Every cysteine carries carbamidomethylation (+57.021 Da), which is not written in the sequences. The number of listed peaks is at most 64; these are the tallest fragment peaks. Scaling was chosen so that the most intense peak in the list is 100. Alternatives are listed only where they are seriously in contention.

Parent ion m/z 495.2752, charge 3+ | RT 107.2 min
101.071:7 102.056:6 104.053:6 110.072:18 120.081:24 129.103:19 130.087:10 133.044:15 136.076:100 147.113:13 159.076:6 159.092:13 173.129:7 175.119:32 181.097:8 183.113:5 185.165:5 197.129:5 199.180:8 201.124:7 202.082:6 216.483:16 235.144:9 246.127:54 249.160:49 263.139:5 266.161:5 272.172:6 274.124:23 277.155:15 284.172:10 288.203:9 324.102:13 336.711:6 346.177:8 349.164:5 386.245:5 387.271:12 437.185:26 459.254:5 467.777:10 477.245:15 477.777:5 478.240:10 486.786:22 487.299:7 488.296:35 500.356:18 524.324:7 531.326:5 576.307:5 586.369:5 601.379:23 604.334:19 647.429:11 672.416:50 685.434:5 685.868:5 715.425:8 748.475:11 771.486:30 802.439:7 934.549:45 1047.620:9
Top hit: LYCIYVAIGQKR (0.99)
Molecular formula: C68H110N18O17S
Calculated mass: 1482.8017 Da
Precursor neutral mass: 1482.804 Da
Assigned peaks: 101.071 imm Q | 133.044 imm C(cam) | 136.076 imm Y | 175.119 y1 | 235.144 internal YV-CO | 246.127 internal CI-CO | 249.160 a2 | 263.139 internal YV | 274.124 internal CI | 277.155 b2 | 324.102 internal YC | 336.711 y6++ | 386.245 y7++ | 437.185 b3 | 467.777 y8++ | 488.296 y4 | 524.324 y9++ | 601.379 y5 | 604.334 y10++ | 672.416 y6 | 685.868 y11++ | 771.486 y7 | 934.549 y8

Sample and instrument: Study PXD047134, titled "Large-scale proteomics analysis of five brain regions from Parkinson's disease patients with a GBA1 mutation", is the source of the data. Source organism: Homo sapiens. Non-targeted proteomics of post-mortem brain tissue from Parkinson's disease patients with a GBA1 mutation, idiopathic Parkinson's disease patients and matched controls. The study asks how protein levels and pathways differ between these groups across five brain regions. Experimental condition: material: brain tissue; clinical group: idiopathic Parkinson's disease. Protease: trypsin. Instrument: Q Exactive HF; fragmentation: HCD.